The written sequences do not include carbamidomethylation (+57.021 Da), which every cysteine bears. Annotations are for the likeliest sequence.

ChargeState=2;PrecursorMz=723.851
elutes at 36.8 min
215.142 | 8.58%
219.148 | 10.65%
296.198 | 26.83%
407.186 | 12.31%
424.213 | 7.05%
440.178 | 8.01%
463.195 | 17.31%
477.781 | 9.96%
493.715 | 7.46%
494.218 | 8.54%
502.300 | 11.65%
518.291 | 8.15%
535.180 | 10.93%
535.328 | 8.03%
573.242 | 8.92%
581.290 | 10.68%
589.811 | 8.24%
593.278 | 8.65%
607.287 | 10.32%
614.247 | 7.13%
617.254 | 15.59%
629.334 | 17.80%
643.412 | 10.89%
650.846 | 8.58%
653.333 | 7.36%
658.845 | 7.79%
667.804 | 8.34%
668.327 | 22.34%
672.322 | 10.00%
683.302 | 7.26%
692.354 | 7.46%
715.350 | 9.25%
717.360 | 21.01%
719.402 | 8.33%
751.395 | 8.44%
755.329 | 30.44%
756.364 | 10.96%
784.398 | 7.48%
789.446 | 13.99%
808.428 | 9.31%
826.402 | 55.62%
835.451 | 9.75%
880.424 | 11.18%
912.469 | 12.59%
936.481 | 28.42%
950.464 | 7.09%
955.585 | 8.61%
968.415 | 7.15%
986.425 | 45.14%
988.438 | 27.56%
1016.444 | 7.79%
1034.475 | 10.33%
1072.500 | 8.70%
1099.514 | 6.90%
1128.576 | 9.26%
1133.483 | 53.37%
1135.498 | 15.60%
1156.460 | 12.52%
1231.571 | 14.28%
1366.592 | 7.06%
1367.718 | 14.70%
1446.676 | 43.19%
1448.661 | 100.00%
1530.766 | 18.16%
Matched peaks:
* 581.290 = y5
* 668.327 = y6 +S
* 826.402 = y8 +AS
* 986.425 = y9 +C
* 493.715 = y9²⁺
* 1133.483 = y10 +F
* 215.142 = b2 +IT
* 692.354 = b6
* 968.415 = y9-H2O
* 296.198 = b3-H2O
* 715.350 = precursor-NH3²⁺
* 494.218 = y9²⁺ 13C
Proposed peptide: ITVFCASSFGTEK
Confidence in the match: 99%
PTMs: only the fixed ones | Molecular formula: C64H99N15O21S | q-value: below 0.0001 | Observed mass: 1445.687 Da | Order not shown by the fragments: I1-T2, F9-K13

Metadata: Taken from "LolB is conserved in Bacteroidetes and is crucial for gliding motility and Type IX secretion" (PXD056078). Taxonomy: Flavobacterium johnsoniae. The digest was prepared with trypsin. What were the spectra measured on? timsTOF Pro.